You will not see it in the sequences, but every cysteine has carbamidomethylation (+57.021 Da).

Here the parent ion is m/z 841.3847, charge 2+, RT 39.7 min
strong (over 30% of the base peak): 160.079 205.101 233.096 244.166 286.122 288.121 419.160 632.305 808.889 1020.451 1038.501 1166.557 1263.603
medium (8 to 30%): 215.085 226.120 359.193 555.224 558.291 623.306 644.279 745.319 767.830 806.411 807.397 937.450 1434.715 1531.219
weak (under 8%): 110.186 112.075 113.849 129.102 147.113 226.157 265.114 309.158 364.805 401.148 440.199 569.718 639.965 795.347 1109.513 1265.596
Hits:
- MTADPGATMTFQADPK	99%
Calculated monoisotopic mass: 1680.7487 Da | Precursor error: +3.6 ppm | Bonds covered: 10 of 15 | Organism: Homo sapiens | Order taken from the database: M1-T2, A3-D4, G6-A7, T10-F11, Q12-A13
Peaks accounted for: y2 (244.166) | y12 (1263.603) | y12++ (632.305) | b2 (233.096) | b4 (419.160) | y9 (1038.501) | TAD internal (288.121) | a2 (205.101) | b3-H2O (286.122) | y11 (1166.557) | y7 (806.411) | b2-H2O (215.085) | y8 (937.450) | b8 (745.319) | y5 (558.291) | y12-H2O++ (623.306) | PGA internal (226.120) | y3 (359.193) | b6-H2O (555.224) | b7 (644.279) | y2-H2O (226.157) | b4-H2O (401.148) | y1 (147.113) | y1-H2O (129.102)

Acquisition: Origin (species): Homo sapiens. The peptide ions were fragmented by HCD.